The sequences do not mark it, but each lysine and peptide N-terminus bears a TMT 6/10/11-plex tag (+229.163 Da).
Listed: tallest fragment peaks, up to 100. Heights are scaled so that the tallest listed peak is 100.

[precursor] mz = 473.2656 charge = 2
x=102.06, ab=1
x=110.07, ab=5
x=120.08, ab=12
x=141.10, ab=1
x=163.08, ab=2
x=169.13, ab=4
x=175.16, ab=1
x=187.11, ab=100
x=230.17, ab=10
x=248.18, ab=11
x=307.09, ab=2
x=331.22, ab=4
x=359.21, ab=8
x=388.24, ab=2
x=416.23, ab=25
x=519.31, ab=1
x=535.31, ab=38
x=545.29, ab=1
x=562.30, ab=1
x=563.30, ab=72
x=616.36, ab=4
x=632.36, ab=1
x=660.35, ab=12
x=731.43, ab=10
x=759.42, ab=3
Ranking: {"EGFPVPA": "probable"}
Monoisotopic mass: 944.5170 Da
Intensity explained: 91%
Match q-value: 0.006
Protein: Copper chaperone PCu(A)C (D1114_16400, A0AAX1UHT2)
Residues: 89-95
Neutral mass: 944.517 Da
Peptide ends: one end was not made by the enzyme
Order taken from the database: P6-A7
Fragment matches:
102.06	imm. E
120.08	imm. F
187.11	y2
230.17	whole tag
331.22	a1
359.21	b1
388.24	a2
416.23	b2
535.31	a3
545.29	b3-18
563.30	b3
632.36	a4
660.35	b4
731.43	a5
759.42	b5

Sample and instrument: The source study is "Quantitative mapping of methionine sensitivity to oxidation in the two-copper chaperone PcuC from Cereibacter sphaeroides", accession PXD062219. The sample was prepared from Cereibacter sphaeroides. Protease used: trypsin. Spectra from Q Exactive.